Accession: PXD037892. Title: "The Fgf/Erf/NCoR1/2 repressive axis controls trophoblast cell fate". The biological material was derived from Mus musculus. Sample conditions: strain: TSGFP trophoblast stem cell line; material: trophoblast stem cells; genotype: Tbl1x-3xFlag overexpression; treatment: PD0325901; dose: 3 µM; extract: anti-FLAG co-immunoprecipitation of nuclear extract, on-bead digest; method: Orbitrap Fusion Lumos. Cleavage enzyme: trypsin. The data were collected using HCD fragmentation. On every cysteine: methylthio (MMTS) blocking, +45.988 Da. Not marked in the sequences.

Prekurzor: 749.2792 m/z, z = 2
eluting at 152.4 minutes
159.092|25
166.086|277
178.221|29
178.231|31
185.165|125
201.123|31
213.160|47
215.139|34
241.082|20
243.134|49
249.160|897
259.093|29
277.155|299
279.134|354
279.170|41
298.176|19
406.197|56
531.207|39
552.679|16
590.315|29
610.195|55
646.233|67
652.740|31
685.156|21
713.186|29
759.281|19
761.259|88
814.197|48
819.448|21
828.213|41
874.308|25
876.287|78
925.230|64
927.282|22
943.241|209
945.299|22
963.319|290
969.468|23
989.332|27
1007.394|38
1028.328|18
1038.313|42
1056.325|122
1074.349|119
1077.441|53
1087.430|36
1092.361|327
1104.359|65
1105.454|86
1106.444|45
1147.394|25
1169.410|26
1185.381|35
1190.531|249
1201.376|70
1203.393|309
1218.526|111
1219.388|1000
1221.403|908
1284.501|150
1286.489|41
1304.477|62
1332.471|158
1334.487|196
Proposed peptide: YLEESDDDDDLF, carrying a sodium ion in place of a proton (+21.982 Da) at an undetermined site
Posterior probability: 90%
Protein match: DNA topoisomerase 2-alpha (Top2a, Q01320); Protein's organism: Mus musculus; Observed mass: 1496.544 Da
Identified fragments: 166.086 [y1] | 215.139 [LE-CO internal] | 241.082 [EE-H2O internal] | 243.134 [LE internal] | 249.160 [a2] | 259.093 [EE internal] | 277.155 [b2] | 279.170 [y2] | 406.197 [b3] | 531.207 [y4] | 646.233 [y5] | 761.259 [y6] | 876.287 [y7] | 945.299 [y8-H2O] | 963.319 [y8] | 1074.349 [y9-H2O] | 1092.361 [y9] | 1201.376 [b10-H2O] | 1203.393 [y10-H2O] | 1219.388 [b10] | 1221.403 [y10] | 1304.477 [a11] | 1332.471 [b11] | 1334.487 [y11]